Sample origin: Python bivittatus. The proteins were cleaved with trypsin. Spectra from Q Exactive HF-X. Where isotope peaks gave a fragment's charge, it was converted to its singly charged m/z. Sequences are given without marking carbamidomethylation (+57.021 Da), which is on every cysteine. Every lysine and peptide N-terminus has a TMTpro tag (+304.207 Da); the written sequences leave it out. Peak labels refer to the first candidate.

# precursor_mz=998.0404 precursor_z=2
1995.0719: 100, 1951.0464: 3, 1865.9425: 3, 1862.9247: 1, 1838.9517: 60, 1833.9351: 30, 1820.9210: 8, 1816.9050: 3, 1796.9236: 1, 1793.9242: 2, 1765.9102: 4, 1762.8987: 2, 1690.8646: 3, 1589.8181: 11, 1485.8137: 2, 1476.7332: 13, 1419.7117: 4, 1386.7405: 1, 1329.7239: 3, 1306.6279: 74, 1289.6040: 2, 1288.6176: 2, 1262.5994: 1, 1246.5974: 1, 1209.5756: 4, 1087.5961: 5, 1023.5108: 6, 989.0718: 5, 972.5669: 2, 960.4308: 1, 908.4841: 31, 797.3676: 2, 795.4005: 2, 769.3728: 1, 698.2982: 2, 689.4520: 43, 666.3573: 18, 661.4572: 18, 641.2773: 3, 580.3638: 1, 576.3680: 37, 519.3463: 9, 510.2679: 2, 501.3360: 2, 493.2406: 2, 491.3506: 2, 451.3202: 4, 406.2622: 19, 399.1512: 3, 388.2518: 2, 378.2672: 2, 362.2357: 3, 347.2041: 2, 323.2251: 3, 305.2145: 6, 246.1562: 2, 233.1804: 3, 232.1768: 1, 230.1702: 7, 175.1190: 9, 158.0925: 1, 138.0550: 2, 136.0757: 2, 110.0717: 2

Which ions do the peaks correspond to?
- y1, 175.1190
- y2, 246.1562
- y3, 347.2041
- y4, 510.2679
- y6, 666.3573
- y7, 795.4005
- y8, 908.4841
- y9, 1023.5108
- y11, 1209.5756
- y12, 1306.6279
- y13, 1419.7117
- y14, 1476.7332
- y15, 1589.8181
- b1, 406.2622
- b2, 519.3463
- b3, 576.3680
- b4, 689.4520
- b7, 972.5669
- b8, 1087.5961
- b10, 1329.7239
- b11, 1386.7405
- b12, 1485.8137
- y1-NH3, 158.0925
- y4-NH3, 493.2406
- y12-H2O, 1288.6176
- y12-NH3, 1289.6040
- b2-H2O, 501.3360
- a1, 378.2672
- a2, 491.3506
- a4, 661.4572
- parent, 1995.0719
- int. PGED, 399.1512
- int. PGEDLE, 641.2773
- immonium Y, 136.0757
- whole tag, 305.2145

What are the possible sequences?
TLGIPGEDLEGVYTAR
Reliability: 99%

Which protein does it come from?
NADPH:adrenodoxin oxidoreductase, mitochondrial (FDXR, A0A9F2R5G6), residues 141 to 156.

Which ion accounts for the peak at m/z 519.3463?
The peak at m/z 519.3463 is assigned to b2, which represents the first 2 residues (TL), charge 1+.

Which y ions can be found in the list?
y1, y2, y3, y4, y6, y7, y8, y9, y11, y12, y13, y14 and y15.